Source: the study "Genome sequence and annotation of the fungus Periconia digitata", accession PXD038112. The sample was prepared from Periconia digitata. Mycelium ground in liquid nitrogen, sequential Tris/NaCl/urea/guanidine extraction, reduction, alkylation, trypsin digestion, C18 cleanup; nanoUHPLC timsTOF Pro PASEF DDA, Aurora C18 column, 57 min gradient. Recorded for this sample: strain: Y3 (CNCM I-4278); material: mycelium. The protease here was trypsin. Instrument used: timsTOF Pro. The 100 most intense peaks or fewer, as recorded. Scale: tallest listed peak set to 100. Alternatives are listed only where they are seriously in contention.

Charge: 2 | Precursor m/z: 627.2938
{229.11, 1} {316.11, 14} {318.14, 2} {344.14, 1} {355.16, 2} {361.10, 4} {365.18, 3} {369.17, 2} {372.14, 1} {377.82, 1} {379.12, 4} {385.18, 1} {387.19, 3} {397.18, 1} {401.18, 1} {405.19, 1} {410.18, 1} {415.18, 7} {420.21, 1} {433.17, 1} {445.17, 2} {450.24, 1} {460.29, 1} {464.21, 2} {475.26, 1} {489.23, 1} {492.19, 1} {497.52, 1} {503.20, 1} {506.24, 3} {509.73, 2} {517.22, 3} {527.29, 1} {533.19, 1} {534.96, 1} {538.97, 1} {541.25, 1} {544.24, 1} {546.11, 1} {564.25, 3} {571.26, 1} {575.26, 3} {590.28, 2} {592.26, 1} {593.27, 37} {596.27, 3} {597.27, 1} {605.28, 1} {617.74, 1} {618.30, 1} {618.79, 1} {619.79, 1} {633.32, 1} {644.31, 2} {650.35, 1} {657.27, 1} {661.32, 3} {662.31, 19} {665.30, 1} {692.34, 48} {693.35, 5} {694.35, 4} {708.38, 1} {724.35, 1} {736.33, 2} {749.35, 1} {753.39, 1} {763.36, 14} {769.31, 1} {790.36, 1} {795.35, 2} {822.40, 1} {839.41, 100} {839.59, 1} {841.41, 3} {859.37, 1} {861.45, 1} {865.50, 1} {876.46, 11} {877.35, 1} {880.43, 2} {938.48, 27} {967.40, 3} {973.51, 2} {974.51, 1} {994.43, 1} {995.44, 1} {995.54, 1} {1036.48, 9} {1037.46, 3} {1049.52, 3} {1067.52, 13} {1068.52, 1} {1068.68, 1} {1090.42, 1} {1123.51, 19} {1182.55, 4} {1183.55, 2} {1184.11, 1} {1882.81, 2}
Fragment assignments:
316.11  b3
387.19  a4
415.18  b4
420.21  y7++
506.24  y4
544.24  b5-H2O
575.26  y5-H2O
593.27  y5
618.79  p-NH3++
633.32  a6
661.32  b6
692.34  y6
693.35  y6 iso1
694.35  y6 iso2
839.41  y7
859.37  b8-H2O
938.48  y8
1067.52  y9
1068.52  y9 iso1
1182.55  y10
1183.55  y10 iso1
Peptide: ADEVFVSEETK
Certainty: 0.99
Mods: none
Calculated mass: 1252.5823 Da
Precursor error: -7.4 ppm
Matched intensity: 61%
Bond coverage: 7 of 10
Observed mass: 1252.573 Da
Stretches of unproven order: E8-K11